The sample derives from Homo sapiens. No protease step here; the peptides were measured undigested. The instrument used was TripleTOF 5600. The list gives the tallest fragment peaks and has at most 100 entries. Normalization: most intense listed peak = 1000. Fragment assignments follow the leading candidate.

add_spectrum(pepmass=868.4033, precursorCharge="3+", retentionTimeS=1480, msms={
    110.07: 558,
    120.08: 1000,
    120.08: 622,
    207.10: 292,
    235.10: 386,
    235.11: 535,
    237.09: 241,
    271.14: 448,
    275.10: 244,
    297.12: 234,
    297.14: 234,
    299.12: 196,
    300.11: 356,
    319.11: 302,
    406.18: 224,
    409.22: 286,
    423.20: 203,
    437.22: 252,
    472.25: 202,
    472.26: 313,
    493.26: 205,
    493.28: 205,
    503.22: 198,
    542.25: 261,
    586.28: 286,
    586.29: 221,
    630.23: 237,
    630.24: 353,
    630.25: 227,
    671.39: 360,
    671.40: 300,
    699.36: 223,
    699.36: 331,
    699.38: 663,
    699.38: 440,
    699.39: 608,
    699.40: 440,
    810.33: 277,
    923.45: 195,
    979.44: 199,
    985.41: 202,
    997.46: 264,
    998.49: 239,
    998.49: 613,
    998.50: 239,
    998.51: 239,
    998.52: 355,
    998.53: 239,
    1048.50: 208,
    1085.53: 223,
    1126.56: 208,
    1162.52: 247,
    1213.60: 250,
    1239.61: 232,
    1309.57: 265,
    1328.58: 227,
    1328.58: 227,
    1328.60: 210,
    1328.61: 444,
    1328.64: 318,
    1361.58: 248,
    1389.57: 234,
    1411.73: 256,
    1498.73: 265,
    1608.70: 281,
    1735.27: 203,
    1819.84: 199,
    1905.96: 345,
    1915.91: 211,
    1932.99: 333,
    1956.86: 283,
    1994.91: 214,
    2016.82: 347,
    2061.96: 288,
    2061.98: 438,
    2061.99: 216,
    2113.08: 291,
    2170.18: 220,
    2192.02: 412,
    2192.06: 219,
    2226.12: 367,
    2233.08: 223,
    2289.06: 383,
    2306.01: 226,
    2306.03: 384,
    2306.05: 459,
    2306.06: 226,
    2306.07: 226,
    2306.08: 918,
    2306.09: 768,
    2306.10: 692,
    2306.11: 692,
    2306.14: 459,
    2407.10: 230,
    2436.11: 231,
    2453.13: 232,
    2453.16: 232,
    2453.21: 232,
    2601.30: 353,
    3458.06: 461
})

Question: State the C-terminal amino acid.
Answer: Residue: methionine (M).

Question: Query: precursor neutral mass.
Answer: Neutral mass: 2602.188 Da; formula: (m/z − 1.00728) × 3.

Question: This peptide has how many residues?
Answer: 23 amino acid residues.

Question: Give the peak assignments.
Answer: y2 at 297.12; y10 at 1162.52; b4 at 472.25; b5 at 586.29; b6 at 699.38; b9 at 998.49; b10 at 1085.53; b11 at 1213.60; b12 at 1328.60; b14 at 1498.73; b20 at 2192.02; b18-H2O at 1915.91; b21-H2O at 2289.06; b22-H2O at 2436.11; a6 at 671.39; imm H at 110.07; imm F at 120.08

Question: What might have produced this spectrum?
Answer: SLDRNLPSDSQDLGQHGLEEDFM (very high, 99%)

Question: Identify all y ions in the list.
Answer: y2 and y10.

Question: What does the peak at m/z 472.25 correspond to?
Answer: Ion b4 is the peak at m/z 472.25: the first 4 residues (SLDR), charge 1+.

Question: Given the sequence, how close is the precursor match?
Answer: The computed m/z is 868.3941; the error is therefore +10.6 ppm.

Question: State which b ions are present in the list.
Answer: b4, b5, b6, b9, b10, b11, b12, b14 and b20.